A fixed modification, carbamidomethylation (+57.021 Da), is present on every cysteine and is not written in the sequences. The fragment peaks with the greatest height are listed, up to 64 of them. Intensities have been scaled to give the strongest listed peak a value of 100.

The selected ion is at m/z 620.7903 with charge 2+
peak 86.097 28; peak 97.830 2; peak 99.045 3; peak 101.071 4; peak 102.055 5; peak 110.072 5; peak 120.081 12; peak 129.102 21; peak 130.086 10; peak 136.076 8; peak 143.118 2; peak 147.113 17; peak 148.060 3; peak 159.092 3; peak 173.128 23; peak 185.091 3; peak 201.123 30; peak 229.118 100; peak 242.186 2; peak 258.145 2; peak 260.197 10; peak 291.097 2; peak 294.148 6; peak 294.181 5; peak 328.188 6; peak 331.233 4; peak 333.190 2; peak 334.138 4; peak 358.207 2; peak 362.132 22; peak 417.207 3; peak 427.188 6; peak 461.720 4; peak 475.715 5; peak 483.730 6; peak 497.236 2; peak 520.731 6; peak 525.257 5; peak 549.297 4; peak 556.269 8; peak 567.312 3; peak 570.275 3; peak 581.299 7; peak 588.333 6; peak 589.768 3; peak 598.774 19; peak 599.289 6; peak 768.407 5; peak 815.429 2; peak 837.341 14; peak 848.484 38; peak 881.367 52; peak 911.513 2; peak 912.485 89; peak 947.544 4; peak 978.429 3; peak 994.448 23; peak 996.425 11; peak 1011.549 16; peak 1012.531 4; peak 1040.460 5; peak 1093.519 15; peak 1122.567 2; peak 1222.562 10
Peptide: TVGAGQVTEIVE + a calcium ion in place of two protons (+37.947 Da) (site open) (0.40); anything else (0.60)
Neutral mass: 1239.566 Da
Interpreted peaks: 229.118 y2-H2O; 881.367 b9; 201.123 b2; 86.097 Imm-L/I; 994.448 b10; 173.128 a2; 1093.519 b11; 1040.460 y10; 102.055 Imm-E; 101.071 Imm-Q; 148.060 y1; 258.145 b3; 497.236 b6-NH3

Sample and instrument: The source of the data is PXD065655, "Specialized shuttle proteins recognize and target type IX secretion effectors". The sample originates from Flavobacterium johnsoniae. The study asks which PorP/SprF-like shuttle proteins recognize Type B C-terminal domains (CTDs) of type IX secretion substrates in Flavobacterium johnsoniae. Strains producing sfGFP fused to various CTDs, or periplasmic sfGFP as a control, were cross-linked and anti-GFP pull-downs were analysed by label-free quantitative proteomics, with three biological replicates each injected three times. Sample details: strain: CJ1827 (streptomycin-resistant derivative of ATCC 17061); material: cell lysate; medium: Casitone Yeast Extract (CYE); extract: anti-GFP co-immunoprecipitation after DSSO cross-linking. The sample was digested using trypsin. Analysis was carried out on Q Exactive Plus. Peaks come from MaxQuant's processed lists, in which most multiply charged fragments are given as 1+.